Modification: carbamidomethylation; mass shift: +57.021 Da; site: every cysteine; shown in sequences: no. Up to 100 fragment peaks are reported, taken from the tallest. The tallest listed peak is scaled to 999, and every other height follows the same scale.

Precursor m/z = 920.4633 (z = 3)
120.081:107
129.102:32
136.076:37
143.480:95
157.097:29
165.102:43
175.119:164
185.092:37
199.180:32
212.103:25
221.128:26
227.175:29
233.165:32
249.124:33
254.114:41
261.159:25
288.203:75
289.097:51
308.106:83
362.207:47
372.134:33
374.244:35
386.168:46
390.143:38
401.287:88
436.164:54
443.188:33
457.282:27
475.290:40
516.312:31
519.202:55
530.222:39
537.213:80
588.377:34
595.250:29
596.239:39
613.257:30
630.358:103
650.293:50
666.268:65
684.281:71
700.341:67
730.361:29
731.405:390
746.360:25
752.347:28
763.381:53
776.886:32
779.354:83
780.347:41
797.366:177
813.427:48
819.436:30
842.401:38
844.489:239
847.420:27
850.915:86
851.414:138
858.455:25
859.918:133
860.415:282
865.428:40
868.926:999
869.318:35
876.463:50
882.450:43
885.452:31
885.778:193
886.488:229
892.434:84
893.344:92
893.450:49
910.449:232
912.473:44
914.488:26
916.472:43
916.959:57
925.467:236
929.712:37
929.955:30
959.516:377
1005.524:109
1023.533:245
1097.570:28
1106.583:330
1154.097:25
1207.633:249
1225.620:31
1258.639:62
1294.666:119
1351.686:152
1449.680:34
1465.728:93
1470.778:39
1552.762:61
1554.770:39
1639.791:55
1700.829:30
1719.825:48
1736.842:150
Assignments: Imm-F 120.081 | internal PS-CO 157.097 | y1 175.119 | internal PS 185.092 | internal IL-CO 199.180 | internal TF-CO 221.128 | internal IL 227.175 | internal FI-CO 233.165 | internal TF 249.124 | internal FI 261.159 | y2 288.203 | internal CQ 289.097 | b2 308.106 | internal TFI 362.207 | internal CQT-H2O 372.134 | internal FIL 374.244 | internal PSSN 386.168 | internal CQT 390.143 | y3 401.287 | b3 436.164 | internal PSSNG 443.188 | internal TFIL 475.290 | y4 516.312 | b4-H2O 519.202 | internal PSSNGS 530.222 | b4 537.213 | y5 630.358 | b5-H2O 666.268 | b5 684.281 | y6 731.405 | y14^2 776.886 | b6-H2O 779.354 | b6 797.366 | y7 844.489 | y16-H2O^2 859.918 | y16-NH3^2 860.415 | y16^2 868.926 | a7 882.450 | b7-H2O 892.434 | b7 910.449 | y17-NH3^2 916.959 | y17^2 925.467 | y8 959.516 | b8-H2O 1005.524 | b8 1023.533 | y9 1106.583 | y21-NH3^2 1154.097 | y12 1351.686 | y15 1639.791 | y16-NH3 1719.825 | y16 1736.842
Top candidate: FCQTFILLPSSNGSTFDITNDIIR
Probability: 99%
Chemical formula: C123H191N31O39S
Calculated monoisotopic mass: 2758.3636 Da
Explained intensity: 68%
Bonds covered: 19 of 23

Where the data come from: The digestion used trypsin. The measurements were made on Orbitrap Ascend.